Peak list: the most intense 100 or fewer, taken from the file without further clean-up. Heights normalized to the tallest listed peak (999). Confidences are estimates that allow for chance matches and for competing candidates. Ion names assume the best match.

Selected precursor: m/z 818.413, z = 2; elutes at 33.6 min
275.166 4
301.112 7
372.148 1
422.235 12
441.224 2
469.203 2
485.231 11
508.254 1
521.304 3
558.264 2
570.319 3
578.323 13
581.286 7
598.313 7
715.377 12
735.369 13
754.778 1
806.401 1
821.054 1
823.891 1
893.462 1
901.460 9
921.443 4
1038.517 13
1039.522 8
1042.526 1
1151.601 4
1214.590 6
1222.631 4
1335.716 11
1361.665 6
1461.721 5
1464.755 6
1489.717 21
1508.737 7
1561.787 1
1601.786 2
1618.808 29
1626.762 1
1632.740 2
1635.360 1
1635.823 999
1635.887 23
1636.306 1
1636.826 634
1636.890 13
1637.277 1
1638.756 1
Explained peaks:
275.17: y2
422.24: y3
521.30: y4
578.32: y5
715.38: y6
901.46: y7
1038.52: y8
1151.60: y9
1222.63: y10
1335.72: y11
1464.76: y12
301.11: b3
485.23: b5
598.31: b6
735.37: b7
921.44: b8
558.26: b10++
1214.59: b11
1361.67: b12
1489.72: b13
1561.79: y13-NH3
581.29: b6-NH3
570.32: a6
1461.72: a13
1635.82: precursor
1039.52: y8 iso1
1636.83: precursor iso1
Proposed peptides:
#1 GNELAIHWHGVFQK, 90%
Mods: none
Elemental formula: C76H110N22O19
Monoisotopic mass: 1634.8318 Da
Explained intensity: 95%
Protein match: Laccase BP76 (A0A0S3AND7)
Precursor neutral mass: 1634.811 Da
Stretches of unproven order: G1-N2

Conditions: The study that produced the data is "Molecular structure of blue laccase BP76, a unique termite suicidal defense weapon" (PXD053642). The sample was sourced from Neocapritermes taracua. Enzymatic digestion was performed using trypsin. For these measurements the instrument was timsTOF SCP.